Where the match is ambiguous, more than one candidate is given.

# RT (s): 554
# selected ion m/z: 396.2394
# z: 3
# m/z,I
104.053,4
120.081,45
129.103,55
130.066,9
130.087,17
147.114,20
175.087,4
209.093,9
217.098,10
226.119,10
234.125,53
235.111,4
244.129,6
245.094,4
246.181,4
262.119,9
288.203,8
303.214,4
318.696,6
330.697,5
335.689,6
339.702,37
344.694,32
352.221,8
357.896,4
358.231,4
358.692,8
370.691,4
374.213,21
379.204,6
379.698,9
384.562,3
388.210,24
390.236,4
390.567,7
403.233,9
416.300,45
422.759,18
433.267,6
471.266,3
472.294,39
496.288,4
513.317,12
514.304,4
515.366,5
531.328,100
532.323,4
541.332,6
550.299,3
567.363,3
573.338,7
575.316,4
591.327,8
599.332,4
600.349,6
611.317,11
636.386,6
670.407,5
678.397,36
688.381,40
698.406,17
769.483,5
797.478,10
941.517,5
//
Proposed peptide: DKVLRPTMVK
Reliability: near certain
Elemental formula: C52H95N15O14S
Monoisotopic mass: 1185.6904 Da
Explained intensity: 23%
Neutral mass: 1185.696 Da
Residues the ladder does not order: L4-R5, P6-M8
Assigned peaks:
104.05,Imm-M
129.10,y1-H2O
130.09,y1-NH3
147.11,y1
226.12,b2-H2O
244.13,b2
246.18,y2
357.90,y9+++
358.23,y9+++ 13C
390.24,prec-H2O+++
390.57,prec-NH3+++
422.76,y7++
471.27,b8++
472.29,y8++
575.32,y5
941.52,b8

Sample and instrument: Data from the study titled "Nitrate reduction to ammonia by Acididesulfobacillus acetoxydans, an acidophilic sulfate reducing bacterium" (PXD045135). Organism: Acididesulfobacillus acetoxydans. Sample conditions: strain: DSM 29876; material: cells; medium: anoxic basal medium with glycerol and yeast extract; time: mid-exponential phase; treatment: sulfate as electron acceptor (20 mM sulfate). Proteolysis was carried out with trypsin. Instrument: Orbitrap Exploris 480 (fragmentation by HCD).